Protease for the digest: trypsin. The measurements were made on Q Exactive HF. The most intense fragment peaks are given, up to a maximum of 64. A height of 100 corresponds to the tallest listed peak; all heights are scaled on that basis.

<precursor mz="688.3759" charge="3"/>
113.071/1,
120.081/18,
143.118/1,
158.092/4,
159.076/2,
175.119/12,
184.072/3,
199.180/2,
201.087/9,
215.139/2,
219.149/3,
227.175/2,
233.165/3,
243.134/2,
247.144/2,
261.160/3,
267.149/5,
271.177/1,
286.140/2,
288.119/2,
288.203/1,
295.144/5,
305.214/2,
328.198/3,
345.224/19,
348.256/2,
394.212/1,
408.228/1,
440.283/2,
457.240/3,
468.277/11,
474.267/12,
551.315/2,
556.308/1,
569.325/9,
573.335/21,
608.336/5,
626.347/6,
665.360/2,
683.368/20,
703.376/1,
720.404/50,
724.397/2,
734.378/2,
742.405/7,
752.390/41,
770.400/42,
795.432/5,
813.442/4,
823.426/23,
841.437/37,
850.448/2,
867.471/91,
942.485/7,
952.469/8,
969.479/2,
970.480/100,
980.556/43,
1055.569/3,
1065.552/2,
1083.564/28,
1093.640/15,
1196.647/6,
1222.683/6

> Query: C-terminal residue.
It is arginine (R).

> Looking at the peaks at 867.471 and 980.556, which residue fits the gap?
Here the gap is 113.085, a match for leucine or isoleucine (L/I) with its residue mass of 113.084.

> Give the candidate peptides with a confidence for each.
(tmtpro)-YTGGSAELLFFVEGLR [firm, 99%]

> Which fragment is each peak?
- 120.08: immonium F
- 158.09: y1-NH3
- 159.08: internal TG
- 175.12: y1
- 199.18: internal LL-CO
- 201.09: internal AE
- 215.14: internal EL-CO
- 219.15: internal FV-CO
- 227.18: internal LL
- 233.17: internal LF-CO
- 243.13: internal EL
- 247.14: internal FV
- 261.16: internal LF
- 267.15: internal FF-CO
- 271.18: y2-NH3
- 286.14: internal VEG
- 288.12: internal SAE
- 288.20: y2
- 295.14: internal FF
- 305.21: intact tag
- 328.20: y3-NH3
- 345.22: y3
- 394.21: internal FFV
- 408.23: internal LFF
- 440.28: a1
- 457.24: y4-NH3
- 468.28: b1
- 474.27: y4
- 551.32: b2-H2O
- 556.31: y5-NH3
- 569.33: b2
- 573.34: y5
- 608.34: b3-H2O
- 626.35: b3
- 665.36: b4-H2O
- 683.37: b4
- 703.38: y6-NH3
- 720.40: y6
- 742.41: a5
- 752.39: b5-H2O
- 770.40: b5
- 813.44: a6
- 823.43: b6-H2O
- 841.44: b6
- 850.45: y7-NH3
- 867.47: y7
- 942.49: a7
- 952.47: b7-H2O
- 970.48: b7
- 980.56: y8
- 1055.57: a8
- 1065.55: b8-H2O
- 1083.56: b8
- 1093.64: y9
- 1196.65: b9
- 1222.68: y10

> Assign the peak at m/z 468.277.
The ion b1 accounts for m/z 468.277: the first residue (Y), charge 1+.

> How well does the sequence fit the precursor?
Since the calculated m/z is 688.3759, the error works out to -0.1 ppm.

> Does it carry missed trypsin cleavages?
No site was missed.

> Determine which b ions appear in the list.
b1, b2, b3, b4, b5, b6, b7, b8 and b9.